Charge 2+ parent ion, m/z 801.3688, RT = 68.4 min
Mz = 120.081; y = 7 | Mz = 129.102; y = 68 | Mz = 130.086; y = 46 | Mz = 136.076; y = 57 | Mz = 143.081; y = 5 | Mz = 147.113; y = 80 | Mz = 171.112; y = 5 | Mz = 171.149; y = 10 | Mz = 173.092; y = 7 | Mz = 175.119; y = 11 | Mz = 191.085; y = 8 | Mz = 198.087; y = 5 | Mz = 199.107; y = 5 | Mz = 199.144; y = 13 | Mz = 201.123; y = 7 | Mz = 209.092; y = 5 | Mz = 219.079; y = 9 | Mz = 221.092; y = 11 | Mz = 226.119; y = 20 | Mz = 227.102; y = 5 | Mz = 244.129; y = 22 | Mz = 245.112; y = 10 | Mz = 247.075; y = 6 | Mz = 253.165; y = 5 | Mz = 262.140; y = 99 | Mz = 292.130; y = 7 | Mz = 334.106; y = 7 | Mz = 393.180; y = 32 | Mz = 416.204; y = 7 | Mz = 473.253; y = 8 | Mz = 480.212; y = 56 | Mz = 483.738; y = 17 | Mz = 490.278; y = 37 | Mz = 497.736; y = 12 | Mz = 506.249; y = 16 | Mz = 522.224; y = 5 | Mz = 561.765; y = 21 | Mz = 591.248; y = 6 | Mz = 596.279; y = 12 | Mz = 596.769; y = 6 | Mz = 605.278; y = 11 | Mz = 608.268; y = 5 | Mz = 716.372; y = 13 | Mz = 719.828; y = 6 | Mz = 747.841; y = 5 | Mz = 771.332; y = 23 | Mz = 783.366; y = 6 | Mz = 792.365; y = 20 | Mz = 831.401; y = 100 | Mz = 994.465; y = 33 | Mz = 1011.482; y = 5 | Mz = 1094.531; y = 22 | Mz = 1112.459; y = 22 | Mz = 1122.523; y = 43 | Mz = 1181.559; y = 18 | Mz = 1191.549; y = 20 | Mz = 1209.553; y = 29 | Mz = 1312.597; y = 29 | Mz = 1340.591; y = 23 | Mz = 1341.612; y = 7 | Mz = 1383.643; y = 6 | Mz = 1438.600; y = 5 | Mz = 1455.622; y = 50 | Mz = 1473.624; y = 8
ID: YGLRPEDYQSMDK 99%
Mods: none; Formula: C69H104N18O24S; Intensity explained: 87%; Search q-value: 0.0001; From protein: NADH dehydrogenase [ubiquinone] 1 beta subcomplex subunit 8, mitochondrial (ndub-8, Q9XWJ5); Organism: Caenorhabditis elegans; Precursor neutral mass: 1600.723 Da; Order not fixed by the main ion series: L3-R4, P5-E6
Annotated peaks: 129.102 (y1-18), 130.086 (y1-17), 136.076 (immonium Y), 147.113 (y1), 171.112 (int(GL)), 191.085 (int(SM-28)), 199.107 (int(PE-28)), 209.092 (int(PE-18)), 219.079 (int(SM)), 221.092 (b2), 227.102 (int(PE)), 244.129 (y2-18), 245.112 (y2-17), 247.075 (int(MD)), 262.140 (y2), 292.130 (int(YQ)), 334.106 (int(SMD)), 393.180 (y3), 416.204 (b7^2+), 473.253 (b4-17), 480.212 (y4), 490.278 (b4), 497.736 (b8^2+), 561.765 (b9^2+), 591.248 (y5-17), 596.279 (b10-18^2+), 596.769 (b10-17^2+), 605.278 (b10^2+), 608.268 (y5), 716.372 (b6), 719.828 (y12^2+), 771.332 (y6), 792.365 (precursor-18^2+), 831.401 (b7), 994.465 (b8), 1094.531 (a9), 1112.459 (y9), 1122.523 (b9), 1181.559 (a10), 1191.549 (b10-18), 1209.553 (b10), 1312.597 (a11), 1340.591 (b11), 1438.600 (b12-17), 1455.622 (b12)

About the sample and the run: Organisms in this study: Caenorhabditis elegans and Homo sapiens. The protein sample was treated with trypsin for digestion. These are HCD spectra acquired on Q Exactive HF.